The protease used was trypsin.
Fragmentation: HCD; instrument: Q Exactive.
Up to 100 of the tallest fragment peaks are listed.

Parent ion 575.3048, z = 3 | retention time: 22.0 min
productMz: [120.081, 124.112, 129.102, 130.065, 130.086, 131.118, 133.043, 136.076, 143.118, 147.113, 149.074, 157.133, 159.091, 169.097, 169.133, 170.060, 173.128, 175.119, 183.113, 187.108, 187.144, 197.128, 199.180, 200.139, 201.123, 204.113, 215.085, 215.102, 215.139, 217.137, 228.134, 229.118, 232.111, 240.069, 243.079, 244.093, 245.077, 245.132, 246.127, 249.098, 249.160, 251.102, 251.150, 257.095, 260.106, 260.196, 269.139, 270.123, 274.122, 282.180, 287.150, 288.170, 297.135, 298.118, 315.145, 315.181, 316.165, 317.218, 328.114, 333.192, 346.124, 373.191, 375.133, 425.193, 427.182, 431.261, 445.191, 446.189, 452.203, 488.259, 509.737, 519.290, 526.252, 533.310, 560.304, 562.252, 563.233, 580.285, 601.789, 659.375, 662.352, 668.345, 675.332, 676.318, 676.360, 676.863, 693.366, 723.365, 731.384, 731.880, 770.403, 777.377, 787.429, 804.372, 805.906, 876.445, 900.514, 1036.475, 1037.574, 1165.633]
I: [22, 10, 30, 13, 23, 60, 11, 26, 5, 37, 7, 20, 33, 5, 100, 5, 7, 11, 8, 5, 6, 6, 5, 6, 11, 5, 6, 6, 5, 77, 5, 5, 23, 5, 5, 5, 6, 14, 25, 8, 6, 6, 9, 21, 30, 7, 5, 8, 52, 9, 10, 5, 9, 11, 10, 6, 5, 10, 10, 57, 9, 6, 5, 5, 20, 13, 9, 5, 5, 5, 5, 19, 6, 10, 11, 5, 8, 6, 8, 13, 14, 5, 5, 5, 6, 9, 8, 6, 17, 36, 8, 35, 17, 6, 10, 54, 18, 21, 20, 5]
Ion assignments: 147.113 (y1 +K), 260.196 (y2 +L), 317.218 (y3 +G), 431.261 (y4 +N), 560.304 (y5 +E), 659.375 (y6 +V), 787.429 (y7 +Q), 900.514 (y8 +L), 1037.574 (y9 +H), 519.290 (y9++), 1165.633 (y10 +Q), 676.360 (y11++ +W), 805.906 (y13++ +MQ), 245.132 (b2 +IM), 373.191 (b3 +Q), 129.102 (y1-H2O), 130.086 (y1-NH3), 770.403 (y7-NH3), 731.384 (y12-H2O++), 731.880 (y12-NH3++), 217.137 (a2), 446.189 (MQW internal), 452.203 (WQH internal), 159.091 (Imm-W), 676.863 (y11++ M+1)
Sequence: IMQWQHLQVENGLK
Match confidence: 0.99
Calculated mass: 1722.8876 Da; Error: +2.9 ppm; Bonds covered: 13 of 13; Observed mass: 1722.893 Da; Residues the ladder does not order: none